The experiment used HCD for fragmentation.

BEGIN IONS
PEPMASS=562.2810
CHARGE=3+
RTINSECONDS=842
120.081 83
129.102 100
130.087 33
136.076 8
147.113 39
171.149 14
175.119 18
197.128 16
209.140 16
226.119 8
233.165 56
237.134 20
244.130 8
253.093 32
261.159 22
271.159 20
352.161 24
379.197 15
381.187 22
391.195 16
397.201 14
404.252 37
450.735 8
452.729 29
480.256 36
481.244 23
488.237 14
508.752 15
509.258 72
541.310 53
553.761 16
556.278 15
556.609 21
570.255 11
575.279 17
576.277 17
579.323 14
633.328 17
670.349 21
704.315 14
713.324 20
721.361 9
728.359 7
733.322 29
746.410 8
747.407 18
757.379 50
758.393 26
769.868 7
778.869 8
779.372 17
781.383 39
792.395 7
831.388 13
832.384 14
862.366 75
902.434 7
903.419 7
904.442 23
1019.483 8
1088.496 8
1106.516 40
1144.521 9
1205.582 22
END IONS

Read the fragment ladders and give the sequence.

Neutral precursor mass: 1683.821 Da, from m/z 562.2810 at charge 3+.

The y ladder begins at 19.018 (water plus a proton) and is read from the C-terminus:
y1 147.113: +128.095 = K
y(n) 404.252: +257.139 = a gap that may be E + K, or R + T (this step gives no order)
y(n) 541.310: +137.058 = H
y(n) 670.349: +129.039 = E
y(n) 757.379: +87.030 = S
y(n) 904.442: +147.063 = F
y(n) 1019.483: +115.041 = D
y(n) 1106.516: +87.033 = S
y(n) 1205.582: +99.066 = V
MH+ - last y ion: 479.25 = a gap that this step does not resolve

The b series goes from the N-terminus, and its starting value is a proton (1.007):
b2 244.130: +243.123 = a gap that may be D + K, or R + S (this step gives no order)
b3 381.187: +137.057 = H
b4 480.256: +99.069 = V
b5 579.323: +99.067 = V
b7 781.383: +202.060 = a gap that may be A + M, or D + S (this step gives no order)
b(n) 1144.521: +363.138 = a gap that this step does not resolve

The steps fix <gap 243.123>HVVSDFSEH<gap 257.139>K, where a mass stands for residues that they leave open.

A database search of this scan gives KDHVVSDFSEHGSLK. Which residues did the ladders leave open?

- KD: calculated 243.122, observed 243.123
- GSL: calculated 257.138, observed 257.139
The whole peptide comes to 1683.822 Da, against 1683.821 measured.

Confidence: 0.99
Fragment matches: 129.102: y(1)-H2O, 120.081: imm. F, 541.310: y(5), 757.379: y(7), 1106.516: y(10), 147.113: y(1), 781.383: b(7), 404.252: y(4), 480.256: b(4), 130.087: y(1)-NH3, 253.093: internal-DH, 452.729: y(8)^2+, 352.161: internal-DHV, 481.244: y(13)^3+, 904.442: y(8), 381.187: b(3), 1205.582: y(11), 670.349: y(6), 556.609: prec-NH3^3+, 713.324: b(13)^2+, 237.134: internal-HV, 271.159: y(5)^2+, 391.195: b(7)^2+, 553.761: y(10)^2+, 209.140: internal-HV-CO, 556.278: prec-H2O^3+, 379.197: y(7)^2+, 579.323: b(5), 704.315: b(13)-H2O^2+, 721.361: y(13)^2+, 1144.521: b(10), 1088.496: y(10)-H2O, 1019.483: y(9), 226.119: b(2)-H2O, 244.130: b(2), 778.869: y(14)^2+, 769.868: b(14)^2+